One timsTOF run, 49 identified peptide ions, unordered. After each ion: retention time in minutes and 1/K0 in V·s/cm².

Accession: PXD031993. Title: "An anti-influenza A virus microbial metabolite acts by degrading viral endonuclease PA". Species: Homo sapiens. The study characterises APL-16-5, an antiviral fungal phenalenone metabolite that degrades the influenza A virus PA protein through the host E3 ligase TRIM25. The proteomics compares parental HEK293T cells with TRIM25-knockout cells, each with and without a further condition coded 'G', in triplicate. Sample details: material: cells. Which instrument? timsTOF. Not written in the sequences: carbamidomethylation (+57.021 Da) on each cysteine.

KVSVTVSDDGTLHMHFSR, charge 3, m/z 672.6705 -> 1/K0 0.942, RT 39.1 min
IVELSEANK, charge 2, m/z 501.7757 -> 1/K0 0.810, RT 19.5 min
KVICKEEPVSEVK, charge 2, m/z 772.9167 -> 1/K0 1.039, RT 9.6 min
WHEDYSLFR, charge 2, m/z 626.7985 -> 1/K0 0.945, RT 44.2 min
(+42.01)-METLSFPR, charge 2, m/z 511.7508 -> 1/K0 0.871, RT 68.4 min
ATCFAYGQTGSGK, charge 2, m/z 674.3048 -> 1/K0 0.970, RT 19.6 min
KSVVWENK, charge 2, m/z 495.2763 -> 1/K0 0.856, RT 11.7 min
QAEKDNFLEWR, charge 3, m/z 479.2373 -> 1/K0 0.788, RT 42.9 min
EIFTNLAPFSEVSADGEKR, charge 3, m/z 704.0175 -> 1/K0 0.983, RT 64.0 min
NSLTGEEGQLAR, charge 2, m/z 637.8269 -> 1/K0 0.943, RT 22.9 min
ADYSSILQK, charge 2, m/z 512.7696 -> 1/K0 0.872, RT 33.2 min
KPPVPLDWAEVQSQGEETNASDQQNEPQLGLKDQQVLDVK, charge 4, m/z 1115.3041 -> 1/K0 1.037, RT 64.3 min
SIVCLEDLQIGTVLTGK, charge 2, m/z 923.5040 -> 1/K0 1.157, RT 81.9 min
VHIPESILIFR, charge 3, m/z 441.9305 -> 1/K0 0.777, RT 66.7 min
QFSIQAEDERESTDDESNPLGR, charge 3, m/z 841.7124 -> 1/K0 0.955, RT 39.0 min
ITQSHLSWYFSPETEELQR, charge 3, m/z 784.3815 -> 1/K0 0.939, RT 60.5 min
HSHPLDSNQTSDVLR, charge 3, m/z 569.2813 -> 1/K0 0.845, RT 15.1 min
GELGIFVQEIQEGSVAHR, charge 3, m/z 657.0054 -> 1/K0 0.911, RT 67.5 min
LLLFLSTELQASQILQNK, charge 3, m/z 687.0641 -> 1/K0 0.945, RT 86.9 min
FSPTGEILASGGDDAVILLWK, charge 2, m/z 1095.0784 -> 1/K0 1.234, RT 86.5 min
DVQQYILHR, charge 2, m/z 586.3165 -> 1/K0 0.902, RT 34.8 min
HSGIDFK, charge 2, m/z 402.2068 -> 1/K0 0.793, RT 12.8 min
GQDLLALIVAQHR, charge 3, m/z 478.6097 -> 1/K0 0.824, RT 68.0 min
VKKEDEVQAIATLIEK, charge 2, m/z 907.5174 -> 1/K0 1.156, RT 53.6 min
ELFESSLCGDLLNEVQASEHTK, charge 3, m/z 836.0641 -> 1/K0 1.065, RT 73.8 min
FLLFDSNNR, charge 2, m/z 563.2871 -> 1/K0 0.901, RT 58.8 min
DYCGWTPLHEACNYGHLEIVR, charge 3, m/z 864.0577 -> 1/K0 1.055, RT 60.2 min
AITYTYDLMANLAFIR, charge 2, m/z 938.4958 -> 1/K0 1.157, RT 87.3 min
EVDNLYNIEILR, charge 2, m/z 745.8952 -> 1/K0 1.024, RT 68.0 min
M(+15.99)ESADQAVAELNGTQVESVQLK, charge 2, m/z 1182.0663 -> 1/K0 1.276, RT 51.3 min
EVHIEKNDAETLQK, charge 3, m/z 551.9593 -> 1/K0 0.825, RT 12.6 min
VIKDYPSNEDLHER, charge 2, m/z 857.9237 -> 1/K0 1.080, RT 14.8 min
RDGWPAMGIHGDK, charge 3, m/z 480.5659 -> 1/K0 0.817, RT 25.5 min
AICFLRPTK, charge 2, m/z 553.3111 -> 1/K0 0.894, RT 32.4 min
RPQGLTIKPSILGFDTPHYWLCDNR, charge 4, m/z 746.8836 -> 1/K0 1.024, RT 67.5 min
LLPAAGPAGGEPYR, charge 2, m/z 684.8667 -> 1/K0 0.985, RT 35.2 min
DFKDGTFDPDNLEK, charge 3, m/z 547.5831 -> 1/K0 0.827, RT 43.9 min
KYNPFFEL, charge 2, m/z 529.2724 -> 1/K0 0.825, RT 67.9 min
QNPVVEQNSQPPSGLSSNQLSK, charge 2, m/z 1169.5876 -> 1/K0 1.260, RT 32.5 min
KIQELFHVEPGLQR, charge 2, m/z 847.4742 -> 1/K0 1.099, RT 41.8 min
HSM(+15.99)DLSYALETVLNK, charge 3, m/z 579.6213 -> 1/K0 0.865, RT 64.1 min
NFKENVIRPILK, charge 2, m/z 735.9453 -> 1/K0 1.059, RT 34.0 min
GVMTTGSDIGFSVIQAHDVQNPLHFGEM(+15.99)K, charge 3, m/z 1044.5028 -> 1/K0 1.135, RT 69.2 min
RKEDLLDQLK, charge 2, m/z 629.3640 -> 1/K0 0.958, RT 29.3 min
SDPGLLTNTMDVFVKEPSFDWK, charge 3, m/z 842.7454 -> 1/K0 0.984, RT 82.2 min
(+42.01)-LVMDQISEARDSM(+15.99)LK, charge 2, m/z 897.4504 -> 1/K0 1.126, RT 62.8 min
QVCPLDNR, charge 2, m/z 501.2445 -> 1/K0 0.838, RT 14.7 min
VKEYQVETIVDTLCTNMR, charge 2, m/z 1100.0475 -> 1/K0 1.256, RT 67.5 min
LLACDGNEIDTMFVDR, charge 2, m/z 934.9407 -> 1/K0 1.135, RT 65.5 min